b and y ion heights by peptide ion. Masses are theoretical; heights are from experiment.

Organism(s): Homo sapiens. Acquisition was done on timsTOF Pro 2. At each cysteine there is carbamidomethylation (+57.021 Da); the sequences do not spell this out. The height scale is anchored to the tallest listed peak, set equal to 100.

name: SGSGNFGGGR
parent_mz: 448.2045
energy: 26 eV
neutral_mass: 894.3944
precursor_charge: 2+
moz: [232.093,232.140,289.162,346.183,403.157,493.252,550.226,607.295,664.316,751.348,808.370]
abundance: [22,14,37,95,10,100,21,50,24,46,14]
label: ["b3","y2","y3","y4","b5","y5","b6","y6","y7","y8","y9"]

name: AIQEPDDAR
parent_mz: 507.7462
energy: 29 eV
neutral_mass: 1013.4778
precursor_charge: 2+
moz: [246.156,361.183,476.210,573.263,702.305,830.364,840.373]
abundance: [49,8,7,100,30,9,31]
label: ["y2","y3","y4","y5","y6","y7","b8"]

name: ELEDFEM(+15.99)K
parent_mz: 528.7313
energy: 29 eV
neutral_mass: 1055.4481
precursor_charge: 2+
moz: [243.134,294.148,372.177,423.191,487.203,570.259,634.272,685.286,763.314,814.329]
abundance: [31,52,31,35,8,100,25,39,32,69]
label: ["b2","y2","b3","y3","b4","y4","b5","y5","b6","y6"]

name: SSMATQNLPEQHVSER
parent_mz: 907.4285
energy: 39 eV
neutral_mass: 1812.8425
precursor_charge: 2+
moz: [377.149,391.194,478.197,606.255,627.321,755.379,981.475,1094.559,1208.602,1336.660]
abundance: [56,58,62,100,13,54,38,55,14,42]
label: ["b4","y3","b5","b6","y5","y6","y8","y9","y10","y11"]